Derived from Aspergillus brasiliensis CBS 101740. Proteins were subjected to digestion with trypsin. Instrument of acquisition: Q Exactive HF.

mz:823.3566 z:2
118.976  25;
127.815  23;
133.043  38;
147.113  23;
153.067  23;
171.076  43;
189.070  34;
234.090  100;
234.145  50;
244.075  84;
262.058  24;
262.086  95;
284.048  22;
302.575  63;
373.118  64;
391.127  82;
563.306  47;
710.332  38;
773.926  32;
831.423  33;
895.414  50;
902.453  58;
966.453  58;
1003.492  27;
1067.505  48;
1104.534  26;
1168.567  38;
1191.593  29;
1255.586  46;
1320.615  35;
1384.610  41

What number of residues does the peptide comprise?
15 residues in total.

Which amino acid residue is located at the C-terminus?
K, lysine.

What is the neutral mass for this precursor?
1644.699 Da, the result of (m/z minus 1.00728) times 2.

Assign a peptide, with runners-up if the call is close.
1. C(+57.02)TESTTANAM(+15.99)SLESK, very high

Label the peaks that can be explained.
- a1, 133.043
- y1, 147.113
- a2, 234.090
- y2, 234.145
- b2-H2O, 244.075
- b2, 262.086
- b3-H2O, 373.118
- b3, 391.127
- y5, 563.306
- y6, 710.332
- y8-CH4SO, 831.423
- y8, 895.414
- y9-CH4SO, 902.453
- y9, 966.453
- y10, 1067.505
- y11, 1168.567
- y12-CH4SO, 1191.593
- y12, 1255.586
- y13, 1384.610

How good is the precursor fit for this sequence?
The calculated m/z equals 823.3558; accordingly, the error equals +0.9 ppm.

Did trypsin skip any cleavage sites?
No.